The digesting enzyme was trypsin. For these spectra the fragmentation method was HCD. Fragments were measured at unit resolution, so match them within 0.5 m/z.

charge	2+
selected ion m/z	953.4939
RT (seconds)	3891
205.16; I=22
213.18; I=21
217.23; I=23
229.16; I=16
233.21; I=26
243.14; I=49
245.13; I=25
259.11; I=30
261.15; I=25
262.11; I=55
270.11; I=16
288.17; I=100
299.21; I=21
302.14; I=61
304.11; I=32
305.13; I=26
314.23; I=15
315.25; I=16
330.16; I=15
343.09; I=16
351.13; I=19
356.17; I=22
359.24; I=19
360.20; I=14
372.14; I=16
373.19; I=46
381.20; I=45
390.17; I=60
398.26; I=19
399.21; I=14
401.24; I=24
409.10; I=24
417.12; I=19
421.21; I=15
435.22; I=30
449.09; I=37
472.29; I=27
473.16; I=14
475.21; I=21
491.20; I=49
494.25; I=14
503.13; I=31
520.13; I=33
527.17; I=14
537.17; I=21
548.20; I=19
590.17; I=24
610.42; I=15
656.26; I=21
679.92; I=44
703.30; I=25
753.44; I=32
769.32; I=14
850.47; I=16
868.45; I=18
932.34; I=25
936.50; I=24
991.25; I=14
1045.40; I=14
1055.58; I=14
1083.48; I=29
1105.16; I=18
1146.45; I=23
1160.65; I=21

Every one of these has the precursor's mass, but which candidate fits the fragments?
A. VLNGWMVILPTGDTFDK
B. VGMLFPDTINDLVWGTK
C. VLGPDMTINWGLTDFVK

VGMLFPDTINDLVWGTK, labeled B.

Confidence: 99%
Ion assignments:
| m/z | ion |
|---|---|
| 288.17 | b3 |
| 491.20 | y4 |
| 373.19 | a4 |
| 679.92 | y12(2+) |
| 753.44 | y13(2+) |
| 703.30 | y6 |
| 932.34 | y8 |
| 401.24 | b4 |
| 590.17 | y5 |
| 1146.45 | y10 |
| 548.20 | b5 |
| 270.11 | b3-H2O |
| 1045.40 | y9 |